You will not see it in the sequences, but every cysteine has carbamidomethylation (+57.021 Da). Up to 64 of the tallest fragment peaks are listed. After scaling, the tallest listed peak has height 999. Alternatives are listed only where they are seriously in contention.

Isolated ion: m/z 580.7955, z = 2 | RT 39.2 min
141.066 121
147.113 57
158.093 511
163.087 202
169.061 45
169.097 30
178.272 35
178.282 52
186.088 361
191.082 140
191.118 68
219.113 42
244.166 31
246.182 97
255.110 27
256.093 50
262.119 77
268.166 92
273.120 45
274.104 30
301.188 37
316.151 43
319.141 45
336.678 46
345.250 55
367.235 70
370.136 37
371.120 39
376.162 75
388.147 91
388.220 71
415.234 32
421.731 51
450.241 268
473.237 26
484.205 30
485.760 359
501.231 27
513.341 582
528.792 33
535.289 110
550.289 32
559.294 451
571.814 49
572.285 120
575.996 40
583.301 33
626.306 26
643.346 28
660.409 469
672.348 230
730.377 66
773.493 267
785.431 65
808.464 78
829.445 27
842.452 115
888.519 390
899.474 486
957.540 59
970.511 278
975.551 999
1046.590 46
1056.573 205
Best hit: (carb)-FAGGLHFSGPK (0.85); else none of these (0.15)
Mods: carbamylation on the N-terminus | Error: -0.9 ppm | Intensity explained: 37% | Backbone bonds with an ion: 10 of 10 | Protein: Neuroblast differentiation-associated protein AHNAK (AHNAK, Q09666) | Protein positions: 5613-5623 | Precursor neutral mass: 1159.576 Da
What each peak is:
  147.113 y1
  244.166 y2
  301.188 y3
  388.220 y4
  535.289 y5
  672.348 y6
  336.678 y6(2+)
  785.431 y7
  842.452 y8
  421.731 y8(2+)
  899.474 y9
  450.241 y9(2+)
  970.511 y10
  485.760 y10(2+)
  191.082 b1
  262.119 b2
  319.141 b3
  376.162 b4
  626.306 b6
  163.087 a1
  572.285 precursor-NH3(2+)
  186.088 int. AGG

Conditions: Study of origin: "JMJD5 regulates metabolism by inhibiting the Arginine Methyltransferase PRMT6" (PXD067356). Organisms in this study: Homo sapiens and Mus musculus. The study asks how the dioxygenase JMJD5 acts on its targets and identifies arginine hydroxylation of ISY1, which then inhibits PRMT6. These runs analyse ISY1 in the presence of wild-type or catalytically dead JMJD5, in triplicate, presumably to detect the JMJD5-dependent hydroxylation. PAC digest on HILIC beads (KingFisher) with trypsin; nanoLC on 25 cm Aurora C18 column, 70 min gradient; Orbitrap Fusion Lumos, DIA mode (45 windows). Recorded for this sample: genotype: JMJD5 wild type. Digestion of the proteins employed trypsin. Recorded with HCD fragmentation (instrument: Orbitrap Fusion Lumos).